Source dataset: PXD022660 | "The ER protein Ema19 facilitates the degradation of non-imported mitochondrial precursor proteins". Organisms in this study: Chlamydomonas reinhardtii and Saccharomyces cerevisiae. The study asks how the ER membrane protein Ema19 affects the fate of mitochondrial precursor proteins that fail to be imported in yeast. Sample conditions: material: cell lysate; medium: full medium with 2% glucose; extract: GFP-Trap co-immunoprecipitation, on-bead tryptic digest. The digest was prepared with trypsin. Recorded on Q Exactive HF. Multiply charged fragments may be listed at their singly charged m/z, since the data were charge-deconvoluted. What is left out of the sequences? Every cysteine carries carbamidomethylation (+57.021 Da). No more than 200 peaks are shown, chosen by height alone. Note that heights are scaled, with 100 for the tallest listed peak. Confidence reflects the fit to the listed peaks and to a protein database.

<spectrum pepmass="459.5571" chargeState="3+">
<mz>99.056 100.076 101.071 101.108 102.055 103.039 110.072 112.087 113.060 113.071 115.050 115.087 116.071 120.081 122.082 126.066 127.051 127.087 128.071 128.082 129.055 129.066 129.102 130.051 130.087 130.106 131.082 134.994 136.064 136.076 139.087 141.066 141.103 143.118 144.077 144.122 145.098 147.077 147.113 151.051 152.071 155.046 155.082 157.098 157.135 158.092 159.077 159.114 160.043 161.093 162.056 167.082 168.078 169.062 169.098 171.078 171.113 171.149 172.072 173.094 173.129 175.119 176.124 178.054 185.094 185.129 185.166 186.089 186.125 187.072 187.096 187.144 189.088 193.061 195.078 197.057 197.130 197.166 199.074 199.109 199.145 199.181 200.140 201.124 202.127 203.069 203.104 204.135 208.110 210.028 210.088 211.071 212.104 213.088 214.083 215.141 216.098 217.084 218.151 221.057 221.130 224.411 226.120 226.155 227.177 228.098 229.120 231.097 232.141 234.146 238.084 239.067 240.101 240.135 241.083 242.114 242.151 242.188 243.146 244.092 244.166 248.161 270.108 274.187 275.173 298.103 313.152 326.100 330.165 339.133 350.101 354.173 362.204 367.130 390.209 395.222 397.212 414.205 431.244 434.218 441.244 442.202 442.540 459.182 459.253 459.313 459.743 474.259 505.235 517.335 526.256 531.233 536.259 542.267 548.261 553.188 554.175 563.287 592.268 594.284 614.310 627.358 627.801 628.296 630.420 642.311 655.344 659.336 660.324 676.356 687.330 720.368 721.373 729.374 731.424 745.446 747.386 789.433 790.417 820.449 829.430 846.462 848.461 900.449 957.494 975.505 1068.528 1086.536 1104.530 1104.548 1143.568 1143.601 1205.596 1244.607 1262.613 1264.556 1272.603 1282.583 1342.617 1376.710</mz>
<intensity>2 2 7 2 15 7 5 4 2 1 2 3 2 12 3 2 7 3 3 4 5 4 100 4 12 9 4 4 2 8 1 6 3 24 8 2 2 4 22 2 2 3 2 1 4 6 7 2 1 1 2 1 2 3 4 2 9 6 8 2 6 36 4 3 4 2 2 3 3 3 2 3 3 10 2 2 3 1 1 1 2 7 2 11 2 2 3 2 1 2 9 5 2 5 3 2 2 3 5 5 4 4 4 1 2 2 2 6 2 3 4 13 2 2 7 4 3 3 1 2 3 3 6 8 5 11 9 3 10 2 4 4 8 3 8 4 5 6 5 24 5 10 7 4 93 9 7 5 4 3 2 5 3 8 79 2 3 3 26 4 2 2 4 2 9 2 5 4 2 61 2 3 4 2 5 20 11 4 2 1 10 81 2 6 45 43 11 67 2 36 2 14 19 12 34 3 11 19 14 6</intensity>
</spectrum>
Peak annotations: imm. K at 101.11; imm. E at 102.06; imm. R-NH3 at 112.09; internal GT-CO at 131.08; internal GT-H2O at 141.07; internal GL-CO at 143.12; a2 at 144.08; internal GL-CO M+1 at 144.12; b2-NH3 at 155.05; y1-NH3 at 158.09; internal GT at 159.08; internal EG-H2O at 169.06; internal GL at 171.11; b2 at 172.07; y1 at 175.12; y1 M+1 at 176.12; internal EG at 187.07; internal TE-CO at 203.10; internal TE-H2O at 213.09; internal TE at 231.10; internal LK at 242.19; internal KN at 243.15; y2 at 274.19; y5-NH3(2+) at 330.17; y6(2+) at 395.22; y3 at 434.22; y4-NH3 at 531.23; y4 at 548.26; y5-NH3 at 659.34; y5 at 676.36; y6 at 789.43; y7-NH3 at 829.43; y7 at 846.46; y8-H2O at 957.49; y8 at 975.51; y9-H2O at 1086.54; y9 at 1104.55; y10 at 1205.60; y11-H2O at 1244.61; y11 at 1262.61
Ranked matches:
1. NGTEEGLKNCVR (near certain, 99%)
Matched intensity: 44%
Cleavages seen: 11 of 11
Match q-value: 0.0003
Protein match: Glutamate--tRNA ligase, cytoplasmic (GUS1, P46655)
Protein positions: 333-344
Taxon: Saccharomyces cerevisiae
Order not shown by the fragments: none